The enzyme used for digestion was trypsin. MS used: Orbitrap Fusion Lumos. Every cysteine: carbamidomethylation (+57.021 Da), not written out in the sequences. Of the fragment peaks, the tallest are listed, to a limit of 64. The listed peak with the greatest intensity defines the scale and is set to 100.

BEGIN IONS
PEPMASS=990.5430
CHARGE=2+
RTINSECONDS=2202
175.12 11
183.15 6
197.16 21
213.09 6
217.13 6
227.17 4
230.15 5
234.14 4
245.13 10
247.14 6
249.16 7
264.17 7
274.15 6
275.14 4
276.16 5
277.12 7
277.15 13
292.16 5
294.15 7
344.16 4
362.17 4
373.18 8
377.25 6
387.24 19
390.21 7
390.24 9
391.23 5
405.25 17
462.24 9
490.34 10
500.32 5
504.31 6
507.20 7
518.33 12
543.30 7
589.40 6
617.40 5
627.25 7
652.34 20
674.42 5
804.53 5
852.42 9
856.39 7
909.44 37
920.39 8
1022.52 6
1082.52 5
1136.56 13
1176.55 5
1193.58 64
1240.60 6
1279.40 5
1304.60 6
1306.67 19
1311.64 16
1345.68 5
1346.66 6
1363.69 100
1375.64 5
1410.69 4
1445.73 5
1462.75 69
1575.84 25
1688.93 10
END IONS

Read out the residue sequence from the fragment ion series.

At charge 2+, a precursor m/z of 990.5430 gives a neutral mass of 1979.071 Da.

y series read C-terminus first; origin at water plus a proton (19.018):
y1 175.12: +156.10 = R
y2 276.16: +101.04 = T
y3 390.21: +114.05 = N
y5 652.34: +262.13 = a gap, perhaps V + Y
y7 852.42: +200.08 = a gap, perhaps A + E
y8 909.44: +57.02 = G
y9 1022.52: +113.08 = L/I
y10 1136.56: +114.04 = N
y11 1193.58: +57.02 = G
y12 1306.67: +113.09 = L/I
y13 1363.69: +57.02 = G
y14 1462.75: +99.06 = V
y15 1575.84: +113.09 = L/I
y16 1688.93: +113.09 = L/I
Mass difference, last y ion to MH+: 291.15 = a gap, perhaps K + Y

Series: b; read from: N-terminus; start: a proton (1.007):
b2 292.16: +291.15 = a gap, perhaps K + Y
b3 405.25: +113.09 = L/I
b4 518.33: +113.08 = L/I
b5 617.40: +99.07 = V
b6 674.42: +57.02 = G

Partial sequence: <gap 291.15>LLVGLGNLG<gap 200.08><gap 262.13>NTR. Each L may be isoleucine.

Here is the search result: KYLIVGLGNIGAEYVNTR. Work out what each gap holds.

291.15 = KY (calculated 291.158)
200.08 = AE (calculated 200.080)
262.13 = YV (calculated 262.132)
Whole peptide: calculated 1979.084 Da, measured 1979.071.

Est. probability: 99%
Fragment assignments:
mz,ion
175.12,y1
227.17,internal LI
249.16,internal YL-CO
264.17,a2
274.15,b2-H2O
275.14,b2-NH3
276.16,y2
277.15,internal YL
292.16,b2
373.18,y3-NH3
377.25,a3
387.24,b3-H2O
390.21,y3
390.24,internal YLI
405.25,b3
490.34,a4
500.32,b4-H2O
518.33,b4
589.40,a5
617.40,b5
652.34,y5
674.42,b6
852.42,y7
909.44,y8
1022.52,y9
1136.56,y10
1176.55,y11-NH3
1193.58,y11
1306.67,y12
1345.68,y13-H2O
1346.66,y13-NH3
1363.69,y13
1445.73,y14-NH3
1462.75,y14
1575.84,y15
1688.93,y16